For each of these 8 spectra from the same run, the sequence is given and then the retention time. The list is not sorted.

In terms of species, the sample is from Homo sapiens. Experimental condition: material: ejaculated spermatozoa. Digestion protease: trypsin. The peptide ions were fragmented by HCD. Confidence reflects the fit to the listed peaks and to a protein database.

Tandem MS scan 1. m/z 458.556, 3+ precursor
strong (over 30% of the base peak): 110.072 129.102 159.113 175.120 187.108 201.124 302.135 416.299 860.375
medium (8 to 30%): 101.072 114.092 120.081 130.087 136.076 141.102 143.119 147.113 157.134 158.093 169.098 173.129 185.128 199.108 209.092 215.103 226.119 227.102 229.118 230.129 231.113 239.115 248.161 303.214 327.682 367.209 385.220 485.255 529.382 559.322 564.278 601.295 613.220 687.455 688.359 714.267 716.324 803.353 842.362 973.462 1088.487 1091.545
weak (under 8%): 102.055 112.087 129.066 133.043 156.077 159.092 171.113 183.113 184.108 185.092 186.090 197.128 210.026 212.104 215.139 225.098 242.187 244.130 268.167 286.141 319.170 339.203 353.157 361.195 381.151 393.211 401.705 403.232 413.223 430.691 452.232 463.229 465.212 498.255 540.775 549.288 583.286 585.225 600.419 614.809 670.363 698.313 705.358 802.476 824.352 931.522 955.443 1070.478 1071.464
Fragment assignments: 147.113 is y1, 248.161 is y2, 385.220 is y3, 601.295 is y5, 716.324 is y6, 803.353 is y7, 860.375 is y8, 430.691 is y8²⁺, 973.462 is y9, 1088.487 is y10, 187.108 is b2, 129.102 is y1-H2O, 130.087 is y1-NH3, 367.209 is y3-H2O, 184.108 is y3-H2O²⁺, 583.286 is y5-H2O, 698.313 is y6-H2O, 842.362 is y8-H2O, 955.443 is y9-H2O, 1070.478 is y10-H2O, 1071.464 is y10-NH3, 169.098 is b2-H2O, 268.167 is b3-H2O, 159.113 is a2, 286.141 is internal-DLG, 302.135 is internal-SVD, 102.055 is immonium E, 110.072 is immonium H
Ranked matches:
  VSVDLGSDSEHTK | 99%
Apparently also in the isolation window: DKLGADHC(+57.02)EDSAILKR [z=4] - 175.120 is y1, 244.130 is b2, 303.214 is y2, 416.299 is y3, 529.382 is y4, 600.419 is y5, 687.455 is y6, 802.476 is y7, 931.522 is y8, 1091.545 is y9
Elution time: 19.8 minutes

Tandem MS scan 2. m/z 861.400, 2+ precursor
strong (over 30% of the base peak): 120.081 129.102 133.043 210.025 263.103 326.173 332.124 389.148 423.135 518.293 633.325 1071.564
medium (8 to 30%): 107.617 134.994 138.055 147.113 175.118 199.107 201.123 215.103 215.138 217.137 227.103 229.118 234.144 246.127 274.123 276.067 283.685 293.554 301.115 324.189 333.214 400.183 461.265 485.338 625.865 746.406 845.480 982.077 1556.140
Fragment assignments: 147.113 is y1, 234.144 is y2, 333.214 is y3, 461.265 is y4, 518.293 is y5, 633.325 is y6, 746.406 is y7, 845.480 is y8, 1071.564 is y10, 263.103 is b2, 423.135 is b3, 129.102 is y1-H2O, 199.107 is internal-PE-CO, 201.123 is internal-LD-CO, 227.103 is internal-PE, 229.118 is internal-LD, 246.127 is internal-C(+57.02)L-CO, 274.123 is internal-C(+57.02)L, 276.067 is internal-DC(+57.02), 301.115 is internal-N(+0.98)GQ, 326.173 is internal-LDP, 389.148 is internal-DC(+57.02)L, 400.183 is internal-N(+0.98)GQV, 120.081 is immonium F, 133.043 is immonium C(cam)
Ranked matches:
  FDC(+57.02)LDPEVLN(+0.98)GQVSK | 90%
Elution time: 39.9 minutes

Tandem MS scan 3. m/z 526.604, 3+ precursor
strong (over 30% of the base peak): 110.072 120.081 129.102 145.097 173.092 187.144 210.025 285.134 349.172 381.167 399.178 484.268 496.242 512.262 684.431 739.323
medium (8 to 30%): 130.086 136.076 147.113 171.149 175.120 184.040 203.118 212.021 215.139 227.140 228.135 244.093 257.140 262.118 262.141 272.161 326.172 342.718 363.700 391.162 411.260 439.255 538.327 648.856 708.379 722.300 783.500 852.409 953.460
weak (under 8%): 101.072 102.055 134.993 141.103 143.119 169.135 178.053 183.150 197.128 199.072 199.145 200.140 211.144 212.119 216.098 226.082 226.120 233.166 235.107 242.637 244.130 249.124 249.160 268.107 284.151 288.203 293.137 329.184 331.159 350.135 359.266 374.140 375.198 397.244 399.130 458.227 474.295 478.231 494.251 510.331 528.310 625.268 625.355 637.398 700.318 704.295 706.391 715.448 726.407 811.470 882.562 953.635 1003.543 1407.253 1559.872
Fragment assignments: 147.113 is y1, 262.141 is y2, 349.172 is y3, 496.242 is y4, 739.323 is y6, 852.409 is y7, 953.460 is y8, 285.134 is b2, 399.178 is b3, 512.262 is b4, 625.355 is b5, 363.700 is b6²⁺, 129.102 is y1-H2O, 130.086 is y1-NH3, 244.130 is y2-H2O, 331.159 is y3-H2O, 478.231 is y4-H2O, 722.300 is y6-NH3, 381.167 is b3-H2O, 494.251 is b4-H2O, 708.379 is b6-H2O, 257.140 is a2, 484.268 is a4, 187.144 is internal-IT-CO, 197.128 is internal-IT-H2O, 200.140 is internal-NI-CO, 215.139 is internal-IT, 216.098 is internal-NE-CO, 226.082 is internal-NE-H2O, 228.135 is internal-NI, 235.107 is internal-FS, 244.093 is internal-NE, 262.118 is internal-FN, 329.184 is internal-TIN, 350.135 is internal-FSD, 391.162 is internal-NEF, 458.227 is internal-TINE, 102.055 is immonium E, 110.072 is immonium H, 120.081 is immonium F
Ranked matches:
  HFNIITINEFSDK | 99%
Elution time: 41.2 minutes

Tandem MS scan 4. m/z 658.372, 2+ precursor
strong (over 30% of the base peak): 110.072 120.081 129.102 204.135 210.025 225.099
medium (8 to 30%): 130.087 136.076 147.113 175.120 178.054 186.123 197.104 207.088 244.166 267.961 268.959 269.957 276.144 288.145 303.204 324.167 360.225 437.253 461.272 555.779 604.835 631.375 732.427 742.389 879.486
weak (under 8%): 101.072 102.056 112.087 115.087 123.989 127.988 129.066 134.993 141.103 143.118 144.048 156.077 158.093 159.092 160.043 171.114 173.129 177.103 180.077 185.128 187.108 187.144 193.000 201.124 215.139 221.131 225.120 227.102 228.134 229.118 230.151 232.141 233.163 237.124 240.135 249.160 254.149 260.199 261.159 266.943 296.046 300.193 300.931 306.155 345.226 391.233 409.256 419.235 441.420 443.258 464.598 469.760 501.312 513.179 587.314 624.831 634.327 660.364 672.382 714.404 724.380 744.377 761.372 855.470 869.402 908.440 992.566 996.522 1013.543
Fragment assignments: 147.113 is y1, 204.135 is y2, 303.204 is y3, 360.225 is y4, 461.272 is y5, 631.375 is y7, 732.427 is y8, 879.486 is y9, 225.099 is b2, 324.167 is b3, 437.253 is b4, 742.389 is b7, 855.470 is b8, 1013.543 is b10, 129.102 is y1-H2O, 130.087 is y1-NH3, 186.123 is y2-H2O, 187.108 is y2-NH3, 443.258 is y5-H2O, 207.088 is b2-H2O, 306.155 is b3-H2O, 724.380 is b7-H2O, 469.760 is b9-H2O²⁺, 197.104 is a2, 409.256 is a4, 143.118 is internal-GI-CO, 171.114 is internal-GI, 187.144 is internal-IT-CO, 215.139 is internal-IT, 233.163 is internal-LF-CO, 261.159 is internal-LF, 300.193 is internal-SVL, 110.072 is immonium H, 120.081 is immonium F
Ranked matches:
  HSVLFTGITGVGK | 99%
Elution time: 34.0 minutes

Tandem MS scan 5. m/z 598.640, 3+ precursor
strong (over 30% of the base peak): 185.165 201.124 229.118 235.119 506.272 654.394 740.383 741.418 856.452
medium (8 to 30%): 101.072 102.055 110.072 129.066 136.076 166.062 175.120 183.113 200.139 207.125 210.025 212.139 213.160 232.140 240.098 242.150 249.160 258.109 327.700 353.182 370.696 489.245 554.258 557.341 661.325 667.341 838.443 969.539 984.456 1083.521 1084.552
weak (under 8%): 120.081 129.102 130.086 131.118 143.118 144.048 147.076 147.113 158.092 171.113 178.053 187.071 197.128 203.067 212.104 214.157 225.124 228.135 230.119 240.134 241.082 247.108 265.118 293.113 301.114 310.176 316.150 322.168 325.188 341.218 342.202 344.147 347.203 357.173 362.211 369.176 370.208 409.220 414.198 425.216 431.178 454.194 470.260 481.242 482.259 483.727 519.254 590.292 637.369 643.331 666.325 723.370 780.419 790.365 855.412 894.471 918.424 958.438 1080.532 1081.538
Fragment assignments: 175.120 is y1, 409.220 is y3, 506.272 is y4, 643.331 is y5, 322.168 is y5²⁺, 740.383 is y6, 370.696 is y6²⁺, 855.412 is y7, 984.456 is y8, 1083.521 is y9, 213.160 is b2, 342.202 is b3, 470.260 is b4, 158.092 is y1-NH3, 489.245 is y4-NH3, 483.727 is y8-H2O²⁺, 185.165 is a2, 341.218 is internal-LQV, 344.147 is internal-VED, 370.208 is internal-QLQ, 101.072 is immonium Q, 102.055 is immonium E, 110.072 is immonium H, 120.081 is immonium F
Ranked matches:
  LVEQLQVEDPHPSFR | 90%
Apparently also in the isolation window: LGENIIEYSR [z=2] - 171.113 is b2, 414.198 is b4, 425.216 is y3, 554.258 is y4, 667.341 is y5, 894.471 is y7, 1080.532 is y9
Elution time: 33.5 minutes

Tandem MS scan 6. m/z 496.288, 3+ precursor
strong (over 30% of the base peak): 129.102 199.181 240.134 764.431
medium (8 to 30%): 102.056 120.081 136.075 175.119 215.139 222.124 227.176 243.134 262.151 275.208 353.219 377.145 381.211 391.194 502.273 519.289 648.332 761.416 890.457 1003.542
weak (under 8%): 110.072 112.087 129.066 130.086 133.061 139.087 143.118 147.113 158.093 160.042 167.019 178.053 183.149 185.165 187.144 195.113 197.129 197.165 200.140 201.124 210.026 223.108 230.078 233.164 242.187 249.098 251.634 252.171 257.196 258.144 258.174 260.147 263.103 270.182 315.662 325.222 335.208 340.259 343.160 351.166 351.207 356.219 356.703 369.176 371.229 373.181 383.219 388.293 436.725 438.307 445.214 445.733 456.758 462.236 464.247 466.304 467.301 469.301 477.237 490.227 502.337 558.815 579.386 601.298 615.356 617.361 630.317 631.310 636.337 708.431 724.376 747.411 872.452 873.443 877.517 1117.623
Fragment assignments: 175.119 is y1, 262.151 is y2, 391.194 is y3, 519.289 is y4, 260.147 is y4²⁺, 648.332 is y5, 761.416 is y6, 381.211 is y6²⁺, 890.457 is y7, 445.733 is y7²⁺, 1003.542 is y8, 502.273 is y8²⁺, 558.815 is y9²⁺, 615.356 is y10²⁺, 258.144 is b2, 371.229 is b3, 158.093 is y1-NH3, 373.181 is y3-H2O, 251.634 is y4-NH3²⁺, 630.317 is y5-H2O, 631.310 is y5-NH3, 315.662 is y5-H2O²⁺, 872.452 is y7-H2O, 436.725 is y7-H2O²⁺, 240.134 is b2-H2O, 353.219 is b3-H2O, 466.304 is b4-H2O, 579.386 is b5-H2O, 708.431 is b6-H2O, 102.056 is a1, 340.259 is internal-LIL, 356.219 is internal-ILE, 469.301 is internal-LILE, 112.087 is immonium R-NH3
Ranked matches:
  EKLILEIEKESR | 99%
Elution time: 29.3 minutes

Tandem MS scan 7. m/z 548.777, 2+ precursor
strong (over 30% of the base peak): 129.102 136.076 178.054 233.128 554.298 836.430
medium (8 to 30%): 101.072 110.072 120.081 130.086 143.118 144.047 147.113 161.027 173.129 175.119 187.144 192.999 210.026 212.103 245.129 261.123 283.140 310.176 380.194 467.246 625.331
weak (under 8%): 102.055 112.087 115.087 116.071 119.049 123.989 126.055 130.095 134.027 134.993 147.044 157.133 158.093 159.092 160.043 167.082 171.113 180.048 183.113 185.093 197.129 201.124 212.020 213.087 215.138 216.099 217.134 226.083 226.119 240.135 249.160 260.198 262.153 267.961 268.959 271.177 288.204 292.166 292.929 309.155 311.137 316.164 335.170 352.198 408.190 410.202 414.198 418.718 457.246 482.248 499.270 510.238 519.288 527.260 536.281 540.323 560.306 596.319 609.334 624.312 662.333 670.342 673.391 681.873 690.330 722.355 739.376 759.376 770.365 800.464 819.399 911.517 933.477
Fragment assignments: 147.113 is y1, 310.176 is y2, 457.246 is y3, 554.298 is y4, 625.331 is y5, 739.376 is y6, 836.430 is y7, 418.718 is y7²⁺, 933.477 is y8, 467.246 is y8²⁺, 261.123 is b2, 129.102 is y1-H2O, 130.086 is y1-NH3, 292.166 is y2-H2O, 722.355 is y6-NH3, 819.399 is y7-NH3, 410.202 is y7-NH3²⁺, 233.128 is a2, 283.140 is internal-PNA, 309.155 is internal-PPN, 316.164 is internal-APF, 380.194 is internal-PPNA, 408.190 is internal-PFY, 527.260 is internal-PNAPF, 624.312 is internal-PPNAPF, 690.330 is internal-PNAPFY, 120.081 is immonium F, 136.076 is immonium Y
Ranked matches:
  YPPNAPFYK | 99%
Elution time: 28.2 minutes

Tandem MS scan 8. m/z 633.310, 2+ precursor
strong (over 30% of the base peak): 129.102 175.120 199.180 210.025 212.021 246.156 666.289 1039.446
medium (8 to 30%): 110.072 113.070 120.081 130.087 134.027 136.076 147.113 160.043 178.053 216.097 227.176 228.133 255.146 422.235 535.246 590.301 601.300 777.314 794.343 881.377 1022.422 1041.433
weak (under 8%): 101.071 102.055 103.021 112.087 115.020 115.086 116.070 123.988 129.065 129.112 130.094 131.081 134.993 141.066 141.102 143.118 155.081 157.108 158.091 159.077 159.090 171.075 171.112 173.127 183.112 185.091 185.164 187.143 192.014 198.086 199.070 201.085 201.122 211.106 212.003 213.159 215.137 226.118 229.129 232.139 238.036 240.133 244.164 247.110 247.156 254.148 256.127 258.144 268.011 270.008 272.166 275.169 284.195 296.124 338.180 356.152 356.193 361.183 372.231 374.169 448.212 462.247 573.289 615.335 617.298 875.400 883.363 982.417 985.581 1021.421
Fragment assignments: 175.120 is y1, 246.156 is y2, 361.183 is y3, 448.212 is y4, 535.246 is y5, 666.289 is y6, 794.343 is y7, 881.377 is y8, 982.417 is y9, 1039.446 is y10, 227.176 is b2, 284.195 is b3, 157.108 is y1-H2O, 158.091 is y1-NH3, 229.129 is y2-NH3, 777.314 is y7-NH3, 1021.421 is y10-H2O, 1022.422 is y10-NH3, 199.180 is a2, 131.081 is internal-GT-CO, 141.066 is internal-GT-H2O, 143.118 is internal-LG-CO, 159.077 is internal-GT, 171.112 is internal-LG, 198.086 is internal-SQ-H2O, 216.097 is internal-SQ, 374.169 is internal-GTSQ, 101.071 is immonium Q, 112.087 is immonium R-NH3, 129.112 is immonium R
Ranked matches:
  LLGTSQMSSDAR | 99%
Elution time: 23.2 minutes